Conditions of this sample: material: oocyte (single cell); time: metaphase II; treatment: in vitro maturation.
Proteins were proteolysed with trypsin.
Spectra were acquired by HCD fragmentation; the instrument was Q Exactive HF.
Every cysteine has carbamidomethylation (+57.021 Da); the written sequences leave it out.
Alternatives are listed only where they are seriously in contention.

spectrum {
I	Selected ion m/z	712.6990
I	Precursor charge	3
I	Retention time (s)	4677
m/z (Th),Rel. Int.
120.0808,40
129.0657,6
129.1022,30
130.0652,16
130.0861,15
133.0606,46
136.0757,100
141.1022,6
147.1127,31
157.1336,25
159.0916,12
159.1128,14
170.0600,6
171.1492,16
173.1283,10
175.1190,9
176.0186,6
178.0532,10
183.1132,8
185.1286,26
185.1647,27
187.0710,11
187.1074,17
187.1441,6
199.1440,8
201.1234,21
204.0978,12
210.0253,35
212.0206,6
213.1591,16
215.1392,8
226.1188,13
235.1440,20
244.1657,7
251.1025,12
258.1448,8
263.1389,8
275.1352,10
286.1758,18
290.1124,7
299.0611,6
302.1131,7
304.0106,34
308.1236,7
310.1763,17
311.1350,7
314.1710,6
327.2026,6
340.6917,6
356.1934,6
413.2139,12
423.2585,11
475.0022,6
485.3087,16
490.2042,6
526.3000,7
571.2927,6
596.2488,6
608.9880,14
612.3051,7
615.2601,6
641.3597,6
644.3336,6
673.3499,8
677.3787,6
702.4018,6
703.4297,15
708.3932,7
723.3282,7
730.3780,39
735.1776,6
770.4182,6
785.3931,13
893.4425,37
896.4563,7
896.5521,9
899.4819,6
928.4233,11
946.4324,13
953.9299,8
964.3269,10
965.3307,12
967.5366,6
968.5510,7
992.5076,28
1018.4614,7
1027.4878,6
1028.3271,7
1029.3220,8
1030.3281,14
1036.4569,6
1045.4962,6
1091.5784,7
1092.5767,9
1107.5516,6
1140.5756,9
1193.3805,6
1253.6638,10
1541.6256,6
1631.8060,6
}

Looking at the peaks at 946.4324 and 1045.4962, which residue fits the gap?
The gap amounts to 99.0638; the matching residue is valine (V) at residue mass 99.0684.

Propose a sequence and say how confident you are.
ALESSDLTEVVVYGSYLYK (high)

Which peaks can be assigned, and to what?
mz,ion
136.08,imm. Y
730.38,y6
893.44,y7
147.11,y1
129.10,y1-H2O
992.51,y8
185.13,b2
157.13,a2
286.18,a3
310.18,y2
130.09,y1-NH3
946.43,b9
423.26,y3
928.42,b9-H2O
1092.58,y9 13C
673.35,y5
1091.58,y9
308.12,internal-YGS
290.11,internal-YGS-H2O
314.17,b3
1045.50,b10
1027.49,b10-H2O
1631.81,y14-NH3

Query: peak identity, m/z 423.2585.
The peak at m/z 423.2585 is the ion y3, which here means the last 3 residues (LYK), charge 1+.